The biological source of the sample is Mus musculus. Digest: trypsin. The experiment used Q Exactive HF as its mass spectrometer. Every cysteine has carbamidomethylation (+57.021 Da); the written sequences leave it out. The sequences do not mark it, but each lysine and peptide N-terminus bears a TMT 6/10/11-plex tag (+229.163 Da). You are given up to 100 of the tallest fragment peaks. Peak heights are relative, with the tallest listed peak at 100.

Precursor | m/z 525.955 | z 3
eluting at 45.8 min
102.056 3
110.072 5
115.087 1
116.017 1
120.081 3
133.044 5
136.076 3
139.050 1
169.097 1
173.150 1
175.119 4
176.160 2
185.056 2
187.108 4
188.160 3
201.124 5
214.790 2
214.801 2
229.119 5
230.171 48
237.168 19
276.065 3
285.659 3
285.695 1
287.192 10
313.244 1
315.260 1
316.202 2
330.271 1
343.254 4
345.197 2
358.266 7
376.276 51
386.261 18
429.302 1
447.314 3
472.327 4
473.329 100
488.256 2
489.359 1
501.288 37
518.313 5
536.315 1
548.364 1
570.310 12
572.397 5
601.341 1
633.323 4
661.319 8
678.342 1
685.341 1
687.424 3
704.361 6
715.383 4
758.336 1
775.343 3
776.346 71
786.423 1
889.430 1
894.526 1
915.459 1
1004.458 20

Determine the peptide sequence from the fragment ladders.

Precursor record: m/z 525.955 | charge 3+ | neutral mass 1574.843 Da.

Start at 19.018 (water plus a proton) and follow the y series from the C-terminus:
y1 376.276: +357.258 = K(+229.16)
y2 473.329: +97.053 = P
y3 572.397: +99.068 = V
y4 687.424: +115.027 = D
Spacing between the final y ion and MH+: 888.43 = residues left unassigned

b ions in order from the N-terminus, measured from a proton (1.007):
b1 287.192: +286.185 = G with the terminal +229.16
b2 386.261: +99.069 = V
b3 501.288: +115.027 = D
b4 661.319: +160.031 = C(+57.02)
b5 776.346: +115.027 = D
b6 889.430: +113.084 = L/I
b7 1004.458: +115.028 = D
From the final b ion to the full peptide (MH+, water subtracted): 553.38 = residues left unassigned

Sequence matched: GVDCDIDVPK (theoretical mass 1574.838 Da). Telling L from I takes more than these masses.

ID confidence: 99%
Fragment assignments: immonium C(cam) at 133.04, int DI-CO at 201.12, int DI at 229.12, tag ion at 230.17, y2++ at 237.17, int DC at 276.07, b1+ at 287.19, a2+ at 358.27, y1+ at 376.28, b2+ at 386.26, y2+ at 473.33, b3+ at 501.29, y3+ at 572.40, a4+ at 633.32, b4+ at 661.32, y4+ at 687.42, b5-H2O+ at 758.34, b5+ at 776.35, b6+ at 889.43, b7+ at 1004.46